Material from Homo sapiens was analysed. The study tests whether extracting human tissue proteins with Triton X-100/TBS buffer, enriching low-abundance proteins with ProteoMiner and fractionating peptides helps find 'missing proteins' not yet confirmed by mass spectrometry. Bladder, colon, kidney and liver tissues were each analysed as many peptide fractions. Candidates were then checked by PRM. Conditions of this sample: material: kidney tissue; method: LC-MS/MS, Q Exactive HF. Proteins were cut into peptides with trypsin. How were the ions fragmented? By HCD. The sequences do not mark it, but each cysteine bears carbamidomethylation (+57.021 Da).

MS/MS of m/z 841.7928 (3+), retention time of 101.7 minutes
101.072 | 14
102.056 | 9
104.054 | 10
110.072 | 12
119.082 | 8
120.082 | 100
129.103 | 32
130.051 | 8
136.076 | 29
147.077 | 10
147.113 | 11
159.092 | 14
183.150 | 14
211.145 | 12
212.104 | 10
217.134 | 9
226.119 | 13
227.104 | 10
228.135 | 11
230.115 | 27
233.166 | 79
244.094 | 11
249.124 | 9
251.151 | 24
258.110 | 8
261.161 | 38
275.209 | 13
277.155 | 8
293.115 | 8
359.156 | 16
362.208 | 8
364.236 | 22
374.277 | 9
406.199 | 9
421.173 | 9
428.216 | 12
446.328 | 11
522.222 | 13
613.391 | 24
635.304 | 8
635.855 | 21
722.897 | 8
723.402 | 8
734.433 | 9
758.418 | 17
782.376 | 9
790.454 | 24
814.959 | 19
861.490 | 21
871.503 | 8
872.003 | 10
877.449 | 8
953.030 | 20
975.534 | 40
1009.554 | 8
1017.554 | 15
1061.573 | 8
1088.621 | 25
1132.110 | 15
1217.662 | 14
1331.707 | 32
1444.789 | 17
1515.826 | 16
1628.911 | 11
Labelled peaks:
y1	147.113
y2	275.209
y3	374.277
y7	790.454
y8	861.490
y9	975.534
y10	1088.621
y11	1217.662
y12	1331.707
y13	1444.789
y13++	722.897
y14	1515.826
y14++	758.418
y15	1628.911
y15++	814.959
y16++	871.503
y17++	953.030
y18++	1017.554
y20++	1132.110
b2	261.161
b3	362.208
b6	782.376
y1-H2O	129.103
b7-H2O	877.449
b9-H2O	1061.573
a2	233.166
internal TQ-H2O	212.104
internal LN	228.135
internal TQ	230.115
internal NE	244.094
internal FT	249.124
internal QE	258.110
internal YI	277.155
internal EY	293.115
internal TQE	359.156
internal EYI	406.199
internal QEY	421.173
internal ALNE	428.216
internal TQEY	522.222
imm Q	101.072
imm E	102.056
imm M	104.054
imm F	120.082
imm Y	136.076
y13++ 13C	723.402
y16++ 13C	872.003
Hits:
1. LFTQEYILALNELNAGMEVVKK [0.99]
Modifications: none; Formula: C115H187N27O34S; Theoretical neutral mass: 2522.3454 Da; Backbone bonds with an ion: 17 of 21; Source protein: C-Maf-inducing protein (CMIP, Q8IY22); Species: Homo sapiens; Order taken from the database: L1-F2, G16-V19